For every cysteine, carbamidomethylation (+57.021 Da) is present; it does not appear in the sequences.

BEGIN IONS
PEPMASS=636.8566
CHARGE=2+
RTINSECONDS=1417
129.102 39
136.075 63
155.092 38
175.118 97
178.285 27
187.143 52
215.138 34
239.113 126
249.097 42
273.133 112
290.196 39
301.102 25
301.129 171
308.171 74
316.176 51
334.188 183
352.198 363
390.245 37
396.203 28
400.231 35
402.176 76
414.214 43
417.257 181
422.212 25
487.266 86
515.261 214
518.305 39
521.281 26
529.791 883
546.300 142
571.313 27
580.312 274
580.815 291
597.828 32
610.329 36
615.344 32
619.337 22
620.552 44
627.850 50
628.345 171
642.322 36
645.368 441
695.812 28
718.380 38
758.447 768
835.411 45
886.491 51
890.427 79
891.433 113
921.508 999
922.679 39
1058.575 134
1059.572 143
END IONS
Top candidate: ITHYIVEK[+114.0429]R (99%)
Molecular formula: C57H93N17O16
Error: +0.0 ppm
Intensity explained: 86%
Bonds covered: 8 of 8
Protein match: Titin (Ttn, A2ASS6)
Species: Mus musculus
Fragment assignments: y1 +R (175.12); y2 +K[+114.0429] (417.26); y3 +E (546.30); y4 +V (645.37); y5 +I (758.45); y6 +Y (921.51); y7 +H (1058.58); y7++ (529.79); y8++ +T (580.31); b2 +IT (215.14); b3 +H (352.20); b4 +Y (515.26); b5 +I (628.35); y2-NH3 (400.23); y7-NH3++ (521.28); y8-H2O++ (571.31); b3-H2O (334.19); b5-H2O (610.33); a2 (187.14); a4 (487.27); p-H2O++ (627.85); internal TH (239.11); internal HY-CO (273.13); internal HY (301.13); internal THY (402.18); internal HYI (414.21); imm(Y) (136.08); y8++ isotope (580.82); y7 isotope (1059.57)
Looks chimeric with: HQGVM[+15.9949]VGM[+15.9949]GQKDSYVGDEAQSKR, charge 4, m/z 635.55; its peaks: y3 (390.25); b4 (422.21); y4 (518.31); y6 (718.38); y8 (890.43)

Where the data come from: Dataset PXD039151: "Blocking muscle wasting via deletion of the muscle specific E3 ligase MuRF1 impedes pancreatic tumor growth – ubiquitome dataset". Taxon: Mus musculus. Tibialis anterior muscles pooled per group (3-6 mice), proteins extracted and trypsin digested, diGly (K-ε-GG) peptides enriched with the PTMScan Ubiquitin Remnant Motif kit, LC-MS/MS on Orbitrap Fusion Lumos. Experimental condition: material: tibialis anterior muscle (pooled); extract: diGly (K-ε-GG) ubiquitin remnant peptide enrichment. Digestion: trypsin. The fragmentation method was HCD, and the measurements were made on Orbitrap Fusion Lumos.